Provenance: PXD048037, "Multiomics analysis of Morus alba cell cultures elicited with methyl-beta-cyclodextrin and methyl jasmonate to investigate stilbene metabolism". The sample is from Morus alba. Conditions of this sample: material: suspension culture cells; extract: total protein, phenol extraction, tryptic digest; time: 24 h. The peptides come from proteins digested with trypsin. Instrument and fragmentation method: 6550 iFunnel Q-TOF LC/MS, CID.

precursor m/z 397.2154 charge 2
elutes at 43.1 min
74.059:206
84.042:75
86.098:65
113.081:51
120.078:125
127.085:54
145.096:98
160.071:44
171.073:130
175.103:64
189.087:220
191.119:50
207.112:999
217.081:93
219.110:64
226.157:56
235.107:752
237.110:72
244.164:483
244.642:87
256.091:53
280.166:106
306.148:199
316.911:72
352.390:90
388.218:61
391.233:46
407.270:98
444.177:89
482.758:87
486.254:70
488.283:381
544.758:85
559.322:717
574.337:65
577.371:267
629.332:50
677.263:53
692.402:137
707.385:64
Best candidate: SFAPFPK
P(correct): 95%
Modified residues: none
Molecular formula: C40H56N8O9
Calculated mass: 792.4170 Da
Explained intensity: 58%
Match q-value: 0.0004
Protein match: DUF3700 domain-containing protein (L484_013333, W9S8D5)
Neutral mass: 792.416 Da
Residues the ladder does not order: S1-F2, P6-K7
Peak labels:
y2	244.16
y3	391.23
y4	488.28
y5	559.32
y5++	280.17
b2	235.11
b3	306.15
a2	207.11
Imm-F	120.08